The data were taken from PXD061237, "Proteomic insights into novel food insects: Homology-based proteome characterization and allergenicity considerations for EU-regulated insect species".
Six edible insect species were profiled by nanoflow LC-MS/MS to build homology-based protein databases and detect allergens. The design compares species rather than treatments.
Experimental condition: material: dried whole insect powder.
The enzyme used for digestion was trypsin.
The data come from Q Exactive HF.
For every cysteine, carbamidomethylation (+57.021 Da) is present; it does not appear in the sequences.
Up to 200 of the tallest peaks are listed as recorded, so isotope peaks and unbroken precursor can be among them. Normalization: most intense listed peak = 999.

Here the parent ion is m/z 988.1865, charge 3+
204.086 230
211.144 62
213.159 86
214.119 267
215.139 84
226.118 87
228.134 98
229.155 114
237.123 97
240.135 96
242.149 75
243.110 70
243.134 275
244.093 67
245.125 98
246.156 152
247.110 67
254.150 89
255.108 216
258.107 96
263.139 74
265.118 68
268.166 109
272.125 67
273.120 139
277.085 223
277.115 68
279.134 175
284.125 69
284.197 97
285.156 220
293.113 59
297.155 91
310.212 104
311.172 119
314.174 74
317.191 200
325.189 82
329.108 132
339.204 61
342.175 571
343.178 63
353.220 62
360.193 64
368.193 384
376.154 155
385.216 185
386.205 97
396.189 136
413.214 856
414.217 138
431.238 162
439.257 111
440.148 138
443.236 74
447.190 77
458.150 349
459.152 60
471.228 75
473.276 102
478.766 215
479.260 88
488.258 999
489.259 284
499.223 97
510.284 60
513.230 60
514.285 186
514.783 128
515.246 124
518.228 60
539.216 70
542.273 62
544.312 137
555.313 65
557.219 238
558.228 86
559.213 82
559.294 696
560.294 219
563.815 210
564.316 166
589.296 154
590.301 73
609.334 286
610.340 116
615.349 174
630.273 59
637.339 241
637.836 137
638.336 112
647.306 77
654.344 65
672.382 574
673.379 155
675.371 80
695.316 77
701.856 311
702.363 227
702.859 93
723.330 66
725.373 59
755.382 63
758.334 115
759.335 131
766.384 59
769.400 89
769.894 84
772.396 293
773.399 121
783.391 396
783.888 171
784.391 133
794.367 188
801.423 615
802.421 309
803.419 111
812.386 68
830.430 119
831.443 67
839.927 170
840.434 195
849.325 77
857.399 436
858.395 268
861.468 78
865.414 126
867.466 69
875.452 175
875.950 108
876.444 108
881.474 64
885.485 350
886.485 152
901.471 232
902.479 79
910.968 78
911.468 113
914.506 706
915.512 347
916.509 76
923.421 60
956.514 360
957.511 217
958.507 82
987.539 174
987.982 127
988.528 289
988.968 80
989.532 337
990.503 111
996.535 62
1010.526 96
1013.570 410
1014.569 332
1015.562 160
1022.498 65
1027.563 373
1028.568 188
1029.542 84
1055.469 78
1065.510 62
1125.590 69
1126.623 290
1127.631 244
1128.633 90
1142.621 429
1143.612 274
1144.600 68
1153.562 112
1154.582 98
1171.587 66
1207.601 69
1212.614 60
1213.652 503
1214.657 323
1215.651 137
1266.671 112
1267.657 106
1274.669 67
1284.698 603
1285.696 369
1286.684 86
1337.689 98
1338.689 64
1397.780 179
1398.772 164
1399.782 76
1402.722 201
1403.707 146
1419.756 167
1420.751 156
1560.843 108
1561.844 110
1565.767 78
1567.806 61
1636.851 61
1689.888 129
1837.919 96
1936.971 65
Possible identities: unassigned